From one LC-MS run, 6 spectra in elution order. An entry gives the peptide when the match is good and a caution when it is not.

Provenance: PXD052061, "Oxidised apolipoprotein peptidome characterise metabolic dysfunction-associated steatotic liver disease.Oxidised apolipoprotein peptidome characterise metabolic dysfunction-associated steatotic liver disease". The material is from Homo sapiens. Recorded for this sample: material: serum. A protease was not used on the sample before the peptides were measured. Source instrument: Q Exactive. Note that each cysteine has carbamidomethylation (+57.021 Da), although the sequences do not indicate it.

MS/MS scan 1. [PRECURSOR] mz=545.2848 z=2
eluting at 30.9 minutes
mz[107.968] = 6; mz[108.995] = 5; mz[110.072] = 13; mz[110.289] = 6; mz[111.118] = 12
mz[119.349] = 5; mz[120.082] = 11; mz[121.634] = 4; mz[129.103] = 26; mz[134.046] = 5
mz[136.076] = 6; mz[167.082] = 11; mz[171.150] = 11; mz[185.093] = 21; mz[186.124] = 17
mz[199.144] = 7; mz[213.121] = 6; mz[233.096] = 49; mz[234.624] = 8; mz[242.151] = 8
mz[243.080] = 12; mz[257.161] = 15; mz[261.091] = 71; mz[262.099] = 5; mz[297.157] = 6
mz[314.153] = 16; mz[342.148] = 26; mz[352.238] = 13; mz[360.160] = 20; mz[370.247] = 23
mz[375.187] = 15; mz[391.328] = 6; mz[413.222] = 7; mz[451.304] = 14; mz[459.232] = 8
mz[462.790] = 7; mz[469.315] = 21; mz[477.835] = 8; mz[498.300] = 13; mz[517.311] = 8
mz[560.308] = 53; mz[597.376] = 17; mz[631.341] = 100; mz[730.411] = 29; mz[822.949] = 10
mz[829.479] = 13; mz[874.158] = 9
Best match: EMVVAGKLQD
Posterior probability: 0.98
Alternative assignments: -
Monoisotopic mass: 1088.5536 Da
From protein: Inter-alpha-trypsin inhibitor heavy chain H4 (ITIH4, Q14624)
Location: 490-499
Neutral mass: 1088.555 Da
Order taken from the database: E1-M2, G6-K7, L8-Q9
Interpreted peaks: 134.046 is y_1, 375.187 is y_3, 560.308 is y_5, 631.341 is y_6, 730.411 is y_7, 829.479 is y_8, 261.091 is b_2, 360.160 is b_3, 459.232 is b_4, 243.080 is b_2-H2O, 342.148 is b_3-H2O, 233.096 is a_2, 171.150 is internal-VV-CO, 186.124 is internal-GK, 199.144 is internal-VV, 242.151 is internal-LQ, 257.161 is internal-AGK, 370.247 is internal-KLQ

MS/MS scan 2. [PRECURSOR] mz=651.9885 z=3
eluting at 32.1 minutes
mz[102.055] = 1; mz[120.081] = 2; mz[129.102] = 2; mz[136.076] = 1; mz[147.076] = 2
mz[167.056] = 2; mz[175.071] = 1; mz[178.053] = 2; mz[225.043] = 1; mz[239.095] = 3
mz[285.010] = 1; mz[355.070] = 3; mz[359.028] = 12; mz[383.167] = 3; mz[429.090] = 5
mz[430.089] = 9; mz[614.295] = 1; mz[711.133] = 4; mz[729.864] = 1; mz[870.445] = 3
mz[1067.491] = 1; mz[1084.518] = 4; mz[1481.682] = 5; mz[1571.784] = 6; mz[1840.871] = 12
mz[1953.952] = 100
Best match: (-17.03)-QRDPVGRYEPAGGDANRL
Posterior probability: 0.60
Alternative assignments: other [0.40]
Neutral mass: 1952.944 Da
Interpreted peaks: 870.445 is y_9, 1571.784 is y_15, 383.167 is b_3, 1084.518 is b_9, 1481.682 is b_14, 1067.491 is b_9-NH3, 1953.952 is precursor, 102.055 is imm E, 136.076 is imm Y

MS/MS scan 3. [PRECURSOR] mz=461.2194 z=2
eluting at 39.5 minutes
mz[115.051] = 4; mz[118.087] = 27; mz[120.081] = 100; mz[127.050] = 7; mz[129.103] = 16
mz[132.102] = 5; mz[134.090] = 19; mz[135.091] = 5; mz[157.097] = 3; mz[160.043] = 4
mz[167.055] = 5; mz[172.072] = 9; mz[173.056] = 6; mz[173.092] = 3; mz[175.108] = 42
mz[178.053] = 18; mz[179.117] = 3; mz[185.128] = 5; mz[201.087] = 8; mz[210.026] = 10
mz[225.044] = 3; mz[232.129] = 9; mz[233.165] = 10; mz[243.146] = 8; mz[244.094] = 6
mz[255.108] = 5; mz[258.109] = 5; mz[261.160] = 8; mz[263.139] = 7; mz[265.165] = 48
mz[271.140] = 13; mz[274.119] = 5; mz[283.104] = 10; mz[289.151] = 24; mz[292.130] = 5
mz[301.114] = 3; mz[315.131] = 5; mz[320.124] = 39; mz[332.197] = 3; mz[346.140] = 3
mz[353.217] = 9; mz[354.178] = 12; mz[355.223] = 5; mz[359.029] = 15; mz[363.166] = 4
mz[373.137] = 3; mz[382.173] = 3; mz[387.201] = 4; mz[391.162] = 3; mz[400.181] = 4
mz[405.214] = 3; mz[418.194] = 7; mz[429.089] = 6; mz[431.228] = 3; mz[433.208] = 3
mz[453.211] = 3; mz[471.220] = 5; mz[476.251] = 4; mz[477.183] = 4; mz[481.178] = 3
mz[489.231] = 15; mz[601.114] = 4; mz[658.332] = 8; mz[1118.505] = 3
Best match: GDFLAEGGGV
Posterior probability: 0.99
Alternative assignments: -
Monoisotopic mass: 920.4240 Da
From protein: Fibrinogen alpha chain (FGA, P02671)
Location: 25-34
Neutral mass: 920.424 Da
Order taken from the database: G1-D2
Interpreted peaks: 118.087 is y_1, 175.108 is y_2, 232.129 is y_3, 289.151 is y_4, 418.194 is y_5, 489.231 is y_6, 173.056 is b_2, 320.124 is b_3, 433.208 is b_4, 157.097 is y_2-H2O, 271.140 is y_4-H2O, 400.181 is y_5-H2O, 471.220 is y_6-H2O, 292.130 is a_3, 405.214 is a_4, 115.051 is internal-GG, 172.072 is internal-GGG, 173.092 is internal-AE-CO, 185.128 is internal-LA, 201.087 is internal-AE, 233.165 is internal-FL-CO, 244.094 is internal-EGG, 258.109 is internal-AEG, 261.160 is internal-FL, 301.114 is internal-EGGG, 315.131 is internal-AEGG, 332.197 is internal-FLA, 120.081 is imm F

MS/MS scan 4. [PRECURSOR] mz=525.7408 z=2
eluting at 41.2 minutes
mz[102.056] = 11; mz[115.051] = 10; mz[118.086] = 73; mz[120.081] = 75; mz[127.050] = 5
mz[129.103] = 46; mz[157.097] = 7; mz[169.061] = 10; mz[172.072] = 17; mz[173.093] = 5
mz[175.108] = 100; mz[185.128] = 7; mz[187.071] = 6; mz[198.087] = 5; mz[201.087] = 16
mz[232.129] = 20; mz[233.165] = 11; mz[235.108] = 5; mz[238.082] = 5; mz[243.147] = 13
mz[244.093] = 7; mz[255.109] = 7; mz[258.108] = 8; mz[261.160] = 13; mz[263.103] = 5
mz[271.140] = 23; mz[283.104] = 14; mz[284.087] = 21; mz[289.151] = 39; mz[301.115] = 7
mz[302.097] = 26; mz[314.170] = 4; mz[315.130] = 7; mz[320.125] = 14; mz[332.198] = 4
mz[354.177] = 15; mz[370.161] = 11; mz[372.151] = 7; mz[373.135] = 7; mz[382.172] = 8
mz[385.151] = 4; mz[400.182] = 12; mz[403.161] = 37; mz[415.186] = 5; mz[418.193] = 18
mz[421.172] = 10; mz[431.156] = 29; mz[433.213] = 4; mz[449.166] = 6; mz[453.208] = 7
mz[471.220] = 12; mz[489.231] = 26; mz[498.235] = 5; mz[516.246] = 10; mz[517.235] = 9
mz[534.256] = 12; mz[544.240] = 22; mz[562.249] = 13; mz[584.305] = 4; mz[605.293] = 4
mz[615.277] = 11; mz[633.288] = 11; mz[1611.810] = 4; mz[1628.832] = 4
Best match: EGDFLAEGGGV
Posterior probability: 0.99
Alternative assignments: -
Monoisotopic mass: 1049.4666 Da
From protein: Fibrinogen alpha chain (FGA, P02671)
Location: 24-34
Neutral mass: 1049.467 Da
Order taken from the database: E1-G2
Interpreted peaks: 118.086 is y_1, 175.108 is y_2, 232.129 is y_3, 289.151 is y_4, 418.193 is y_5, 489.231 is y_6, 187.071 is b_2, 302.097 is b_3, 449.166 is b_4, 562.249 is b_5, 633.288 is b_6, 157.097 is y_2-H2O, 271.140 is y_4-H2O, 400.182 is y_5-H2O, 471.220 is y_6-H2O, 584.305 is y_7-H2O, 169.061 is b_2-H2O, 284.087 is b_3-H2O, 431.156 is b_4-H2O, 544.240 is b_5-H2O, 615.277 is b_6-H2O, 102.056 is a_1, 421.172 is a_4, 534.256 is a_5, 605.293 is a_6, 115.051 is internal-GG, 172.072 is internal-GGG, 173.093 is internal-AE-CO, 185.128 is internal-LA, 201.087 is internal-AE, 233.165 is internal-FL-CO, 235.108 is internal-DF-CO, 244.093 is internal-EGG, 258.108 is internal-AEG, 261.160 is internal-FL, 263.103 is internal-DF, 301.115 is internal-EGGG, 314.170 is internal-LAE, 315.130 is internal-AEGG, 320.125 is internal-GDF, 332.198 is internal-FLA, 120.081 is imm F

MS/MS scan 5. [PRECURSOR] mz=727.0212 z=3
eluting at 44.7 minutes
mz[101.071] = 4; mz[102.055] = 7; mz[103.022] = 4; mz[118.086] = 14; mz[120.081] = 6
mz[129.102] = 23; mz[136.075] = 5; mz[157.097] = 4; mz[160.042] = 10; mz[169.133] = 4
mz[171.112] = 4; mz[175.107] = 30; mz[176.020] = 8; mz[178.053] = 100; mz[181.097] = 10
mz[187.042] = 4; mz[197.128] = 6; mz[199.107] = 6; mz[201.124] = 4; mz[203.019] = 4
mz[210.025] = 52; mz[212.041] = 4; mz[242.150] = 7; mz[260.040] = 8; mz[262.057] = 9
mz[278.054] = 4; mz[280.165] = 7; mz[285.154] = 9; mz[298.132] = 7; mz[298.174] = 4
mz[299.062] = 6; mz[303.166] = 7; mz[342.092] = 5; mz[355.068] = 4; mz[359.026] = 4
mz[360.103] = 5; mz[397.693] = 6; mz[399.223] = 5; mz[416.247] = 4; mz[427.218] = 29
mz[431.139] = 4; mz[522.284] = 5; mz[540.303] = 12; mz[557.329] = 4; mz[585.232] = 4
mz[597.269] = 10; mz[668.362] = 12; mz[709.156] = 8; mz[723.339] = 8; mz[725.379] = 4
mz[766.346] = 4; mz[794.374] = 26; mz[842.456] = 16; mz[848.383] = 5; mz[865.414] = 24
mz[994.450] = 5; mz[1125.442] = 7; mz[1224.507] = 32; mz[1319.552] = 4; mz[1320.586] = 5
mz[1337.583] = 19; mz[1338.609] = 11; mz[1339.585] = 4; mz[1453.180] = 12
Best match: VPPNNSNAAEDDLPTVELQGV
Posterior probability: 0.99
Alternative assignments: -
Monoisotopic mass: 2178.0441 Da
From protein: Coagulation factor XIII A chain (F13A1, P00488)
Location: 15-35
Neutral mass: 2178.042 Da
Order taken from the database: V1-P2, P3-N7, P14-E17
Interpreted peaks: 118.086 is y_1, 175.107 is y_2, 303.166 is y_3, 416.247 is y_4, 842.456 is y_8, 197.128 is b_2, 723.339 is b_7, 794.374 is b_8, 865.414 is b_9, 994.450 is b_10, 1224.507 is b_12, 1337.583 is b_13, 157.097 is y_2-H2O, 285.154 is y_3-H2O, 399.223 is y_4-NH3, 848.383 is b_9-NH3, 1320.586 is b_13-NH3, 169.133 is a_2, 280.165 is internal-PTV-H2O, 298.174 is internal-PTV, 342.092 is internal-EDD-H2O, 360.103 is internal-EDD, 427.218 is internal-DLPT, 431.139 is internal-AEDD, 540.303 is internal-PTVEL, 668.362 is internal-PTVELQ, 101.071 is imm Q, 102.055 is imm E

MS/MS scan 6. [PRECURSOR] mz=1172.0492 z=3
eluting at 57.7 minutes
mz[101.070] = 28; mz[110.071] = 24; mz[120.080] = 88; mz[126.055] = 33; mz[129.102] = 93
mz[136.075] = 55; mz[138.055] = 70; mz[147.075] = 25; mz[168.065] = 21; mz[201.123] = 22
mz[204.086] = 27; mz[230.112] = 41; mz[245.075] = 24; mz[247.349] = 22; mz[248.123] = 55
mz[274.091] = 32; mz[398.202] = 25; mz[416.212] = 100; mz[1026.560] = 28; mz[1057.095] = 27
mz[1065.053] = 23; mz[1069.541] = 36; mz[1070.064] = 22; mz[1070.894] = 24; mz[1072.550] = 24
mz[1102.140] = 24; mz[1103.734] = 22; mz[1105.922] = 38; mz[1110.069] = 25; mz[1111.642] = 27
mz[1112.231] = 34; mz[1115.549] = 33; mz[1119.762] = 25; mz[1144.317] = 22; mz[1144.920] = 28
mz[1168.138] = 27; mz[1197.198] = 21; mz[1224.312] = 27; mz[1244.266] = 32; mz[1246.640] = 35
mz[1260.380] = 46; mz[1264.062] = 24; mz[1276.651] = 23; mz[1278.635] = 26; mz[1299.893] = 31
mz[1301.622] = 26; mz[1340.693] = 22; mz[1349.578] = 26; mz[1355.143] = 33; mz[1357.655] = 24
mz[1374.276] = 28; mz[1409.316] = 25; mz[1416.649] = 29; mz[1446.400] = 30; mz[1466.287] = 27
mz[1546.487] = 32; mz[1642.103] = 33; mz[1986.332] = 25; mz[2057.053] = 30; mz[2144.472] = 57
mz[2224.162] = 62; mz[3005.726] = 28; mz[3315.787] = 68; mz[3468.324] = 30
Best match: no peptide assigned
Neutral mass: 3513.126 Da